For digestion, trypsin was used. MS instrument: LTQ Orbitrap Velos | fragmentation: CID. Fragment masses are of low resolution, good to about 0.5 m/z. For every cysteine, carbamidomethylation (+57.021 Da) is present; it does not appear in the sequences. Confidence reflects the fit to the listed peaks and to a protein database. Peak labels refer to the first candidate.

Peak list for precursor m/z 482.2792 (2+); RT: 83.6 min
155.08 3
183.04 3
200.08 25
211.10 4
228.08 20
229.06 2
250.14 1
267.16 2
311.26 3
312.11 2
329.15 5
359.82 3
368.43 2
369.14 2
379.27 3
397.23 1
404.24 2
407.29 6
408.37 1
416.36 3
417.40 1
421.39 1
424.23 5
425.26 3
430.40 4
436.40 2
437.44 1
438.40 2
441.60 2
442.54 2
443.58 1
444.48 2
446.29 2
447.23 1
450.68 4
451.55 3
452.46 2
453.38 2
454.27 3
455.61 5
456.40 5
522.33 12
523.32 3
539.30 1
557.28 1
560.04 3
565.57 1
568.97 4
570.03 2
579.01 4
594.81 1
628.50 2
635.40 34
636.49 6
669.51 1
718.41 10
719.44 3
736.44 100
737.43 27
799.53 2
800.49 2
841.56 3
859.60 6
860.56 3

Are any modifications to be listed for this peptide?
No.

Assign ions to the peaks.
y3 = 407.29, y4 = 522.33, y5 = 635.40, y6 = 736.44, b2 = 228.08, b3 = 329.15, y6-H2O = 718.41, b2-NH3 = 211.10, b3-H2O = 311.26, b4-H2O = 424.23, b7-H2O = 799.53, a2 = 200.08, y3 M+1 = 408.37, y4 M+1 = 523.32, y5 M+1 = 636.49, y6 M+1 = 737.43

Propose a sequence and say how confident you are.
NLTIDFLK (confidence 99%)

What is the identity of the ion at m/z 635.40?
The signal at m/z 635.40 corresponds to y5, namely the last 5 residues (IDFLK), charge 1+.